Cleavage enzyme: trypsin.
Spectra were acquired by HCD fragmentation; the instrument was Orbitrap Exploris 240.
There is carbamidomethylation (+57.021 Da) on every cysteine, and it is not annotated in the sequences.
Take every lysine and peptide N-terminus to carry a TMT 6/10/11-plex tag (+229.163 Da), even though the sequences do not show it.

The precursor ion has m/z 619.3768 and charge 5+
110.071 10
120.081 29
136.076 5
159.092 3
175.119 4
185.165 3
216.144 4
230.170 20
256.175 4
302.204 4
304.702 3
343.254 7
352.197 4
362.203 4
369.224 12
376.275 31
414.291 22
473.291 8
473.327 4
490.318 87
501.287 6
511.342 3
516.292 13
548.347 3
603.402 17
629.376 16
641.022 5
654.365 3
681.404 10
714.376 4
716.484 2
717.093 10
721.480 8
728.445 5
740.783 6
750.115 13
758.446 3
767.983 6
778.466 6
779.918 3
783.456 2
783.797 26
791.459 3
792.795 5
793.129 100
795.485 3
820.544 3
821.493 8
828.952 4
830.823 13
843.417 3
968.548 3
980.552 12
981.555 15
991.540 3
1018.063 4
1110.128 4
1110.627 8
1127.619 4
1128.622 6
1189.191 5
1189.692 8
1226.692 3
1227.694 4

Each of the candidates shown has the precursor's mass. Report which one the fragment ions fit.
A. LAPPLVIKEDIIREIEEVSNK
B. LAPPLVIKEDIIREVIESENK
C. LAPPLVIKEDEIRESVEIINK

LAPPLVIKEDEIRESVEIINK, listed as C. Per candidate, the matched b and y ions number 10 for A, 10 for B and 18 for C.

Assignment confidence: 0.99
Fragment assignments: y1 = 376.275 | y2 = 490.318 | y3 = 603.402 | y3(2+) = 302.204 | y4 = 716.484 | y15(3+) = 758.446 | y16(3+) = 791.459 | b1 = 343.254 | b2 = 414.291 | b3 = 511.342 | b5 = 721.480 | b6 = 820.544 | b10(2+) = 767.983 | b15(3+) = 717.093 | b16(3+) = 750.115 | b17(2+) = 1189.191 | b17(3+) = 793.129 | b18(3+) = 830.823 | y2-NH3 = 473.291 | y12-NH3(2+) = 828.952 | cleaved tag = 230.170 | b17(2+) iso1 = 1189.692